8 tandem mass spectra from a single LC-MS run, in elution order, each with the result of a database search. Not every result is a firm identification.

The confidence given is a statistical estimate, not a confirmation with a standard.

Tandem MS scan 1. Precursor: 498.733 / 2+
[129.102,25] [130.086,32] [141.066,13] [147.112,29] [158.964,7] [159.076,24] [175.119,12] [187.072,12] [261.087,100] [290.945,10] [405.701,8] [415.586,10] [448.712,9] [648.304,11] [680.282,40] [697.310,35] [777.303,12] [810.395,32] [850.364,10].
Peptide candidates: no peptide assigned
Measured neutral mass: 995.451 Da

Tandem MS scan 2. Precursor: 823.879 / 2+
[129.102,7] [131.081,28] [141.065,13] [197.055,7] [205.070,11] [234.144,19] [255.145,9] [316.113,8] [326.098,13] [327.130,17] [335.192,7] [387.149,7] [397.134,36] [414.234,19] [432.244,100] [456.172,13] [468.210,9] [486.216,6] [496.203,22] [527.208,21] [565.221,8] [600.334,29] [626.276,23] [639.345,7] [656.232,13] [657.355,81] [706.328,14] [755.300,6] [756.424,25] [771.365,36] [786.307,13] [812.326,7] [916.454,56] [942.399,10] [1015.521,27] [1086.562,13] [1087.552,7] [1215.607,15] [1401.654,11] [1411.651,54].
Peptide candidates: no confident match
Measured neutral mass: 1645.743 Da

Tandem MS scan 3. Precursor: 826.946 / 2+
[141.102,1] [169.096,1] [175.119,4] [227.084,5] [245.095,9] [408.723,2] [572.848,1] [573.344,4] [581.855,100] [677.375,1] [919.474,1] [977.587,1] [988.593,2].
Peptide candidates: no confident match
Measured neutral mass: 1651.877 Da

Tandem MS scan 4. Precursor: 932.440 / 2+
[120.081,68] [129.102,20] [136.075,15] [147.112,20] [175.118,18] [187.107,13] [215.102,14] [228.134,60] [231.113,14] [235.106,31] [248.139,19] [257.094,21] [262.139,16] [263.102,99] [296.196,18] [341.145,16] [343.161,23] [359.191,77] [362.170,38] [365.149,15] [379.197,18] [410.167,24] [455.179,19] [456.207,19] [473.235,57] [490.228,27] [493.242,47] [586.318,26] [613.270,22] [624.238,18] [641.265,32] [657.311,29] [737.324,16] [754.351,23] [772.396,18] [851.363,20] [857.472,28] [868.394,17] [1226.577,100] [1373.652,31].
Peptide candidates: not identified
Measured neutral mass: 1862.865 Da
Some peaks fit a peptide that may have been co-isolated: FDVQFPENNWINPDK, charge 2, m/z 931.94; its peaks: y(1) = 147.112; y(2) = 262.139; b(2) = 263.102; y(3) = 359.191; b(3) = 362.170; y(4) = 473.235; b(4) = 490.228; y(5) = 586.318; y(6) = 772.396; y(10) = 1226.577; y(11) = 1373.652

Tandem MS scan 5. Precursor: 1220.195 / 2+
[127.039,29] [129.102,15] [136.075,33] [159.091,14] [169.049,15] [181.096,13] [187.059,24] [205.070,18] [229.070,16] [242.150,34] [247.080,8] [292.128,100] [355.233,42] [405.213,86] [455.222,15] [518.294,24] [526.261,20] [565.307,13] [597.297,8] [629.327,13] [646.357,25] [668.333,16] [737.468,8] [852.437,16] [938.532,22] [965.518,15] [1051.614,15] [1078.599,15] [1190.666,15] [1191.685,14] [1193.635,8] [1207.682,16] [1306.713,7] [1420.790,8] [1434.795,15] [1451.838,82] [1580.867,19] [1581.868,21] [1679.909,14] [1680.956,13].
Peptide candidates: not identified
Measured neutral mass: 2438.375 Da

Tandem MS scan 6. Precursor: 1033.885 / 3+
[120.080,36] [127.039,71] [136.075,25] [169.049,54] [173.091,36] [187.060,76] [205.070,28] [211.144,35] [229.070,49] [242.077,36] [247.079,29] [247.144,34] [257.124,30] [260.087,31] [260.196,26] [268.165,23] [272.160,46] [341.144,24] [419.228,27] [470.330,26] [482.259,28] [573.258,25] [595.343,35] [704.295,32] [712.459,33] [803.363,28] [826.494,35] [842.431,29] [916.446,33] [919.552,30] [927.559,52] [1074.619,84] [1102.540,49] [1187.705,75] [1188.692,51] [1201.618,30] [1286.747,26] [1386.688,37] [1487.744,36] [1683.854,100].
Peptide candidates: no confident match
Measured neutral mass: 3098.633 Da

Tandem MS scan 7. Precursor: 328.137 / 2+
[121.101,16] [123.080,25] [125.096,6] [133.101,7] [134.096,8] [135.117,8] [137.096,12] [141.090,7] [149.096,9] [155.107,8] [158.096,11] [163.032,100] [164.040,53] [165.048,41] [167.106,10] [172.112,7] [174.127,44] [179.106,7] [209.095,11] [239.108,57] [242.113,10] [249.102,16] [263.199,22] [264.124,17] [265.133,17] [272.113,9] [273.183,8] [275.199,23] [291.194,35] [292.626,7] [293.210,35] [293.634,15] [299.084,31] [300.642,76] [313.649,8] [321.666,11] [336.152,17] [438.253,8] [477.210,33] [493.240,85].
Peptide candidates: unidentified
Measured neutral mass: 654.259 Da

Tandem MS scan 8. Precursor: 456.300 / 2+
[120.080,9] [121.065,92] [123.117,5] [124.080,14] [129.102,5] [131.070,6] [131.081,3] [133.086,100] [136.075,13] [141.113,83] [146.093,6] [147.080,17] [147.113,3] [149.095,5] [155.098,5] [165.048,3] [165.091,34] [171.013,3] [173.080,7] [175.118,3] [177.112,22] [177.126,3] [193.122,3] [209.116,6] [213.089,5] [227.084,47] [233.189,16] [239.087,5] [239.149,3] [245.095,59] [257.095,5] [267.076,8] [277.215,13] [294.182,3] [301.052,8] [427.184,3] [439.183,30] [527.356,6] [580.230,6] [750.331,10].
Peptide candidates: unassigned
Measured neutral mass: 910.585 Da

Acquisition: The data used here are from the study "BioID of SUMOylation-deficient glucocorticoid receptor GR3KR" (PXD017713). The sample was obtained from Homo sapiens. The sample: strain: Flp-In 293 T-REx; material: cells; genotype: BirA*-GR3KR SUMOylation-deficient glucocorticoid receptor (K277,293,703R), tetracycline-inducible; treatment: dexamethasone; time: 6 h; extract: Strep-Tactin biotin pull-down. The proteins had been digested by trypsin. Acquisition: HCD on LTQ Orbitrap Elite.